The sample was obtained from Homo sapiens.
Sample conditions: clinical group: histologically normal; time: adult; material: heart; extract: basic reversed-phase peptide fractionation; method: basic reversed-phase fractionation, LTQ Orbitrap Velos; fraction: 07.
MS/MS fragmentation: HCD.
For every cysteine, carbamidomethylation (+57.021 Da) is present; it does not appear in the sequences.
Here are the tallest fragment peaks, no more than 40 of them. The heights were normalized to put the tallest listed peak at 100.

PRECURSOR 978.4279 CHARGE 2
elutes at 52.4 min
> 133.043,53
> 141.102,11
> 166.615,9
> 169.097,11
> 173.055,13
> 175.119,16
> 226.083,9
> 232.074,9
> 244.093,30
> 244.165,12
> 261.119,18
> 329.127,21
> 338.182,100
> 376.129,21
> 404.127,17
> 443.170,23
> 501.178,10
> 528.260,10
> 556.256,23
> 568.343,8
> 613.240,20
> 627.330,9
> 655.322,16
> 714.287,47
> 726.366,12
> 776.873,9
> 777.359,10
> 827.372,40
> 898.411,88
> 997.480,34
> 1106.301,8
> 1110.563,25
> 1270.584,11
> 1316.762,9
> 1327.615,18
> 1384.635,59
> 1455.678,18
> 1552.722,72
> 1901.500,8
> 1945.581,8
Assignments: 133.043 C(cam) immonium, 141.102 internal-PA-CO, 169.097 internal-PA, 173.055 b2, 175.119 y1, 226.083 b3-H2O, 232.074 internal-AC, 244.093 b3, 329.127 internal-ACP, 338.182 y2, 376.129 a4, 404.127 b4, 443.170 internal-PAGGC, 501.178 b5, 556.256 internal-PAGGCL, 613.240 y4, 714.287 y5, 776.873 y14²⁺, 827.372 y6, 898.411 y7, 997.480 y8, 1110.563 y9, 1270.584 y10, 1327.615 y11, 1384.635 y12, 1455.678 y13, 1552.722 y14
Proposed peptide: N(deam)GACPAGGCLVALTCDYR
How sure: very high
Modifications: deamidation on N1
Backbone bonds with an ion: 15 of 17
Protein: Enoyl-CoA delta isomerase 1, mitochondrial (ECI1, P42126)
Location: 147-164
Taxon: Homo sapiens
Observed mass: 1954.841 Da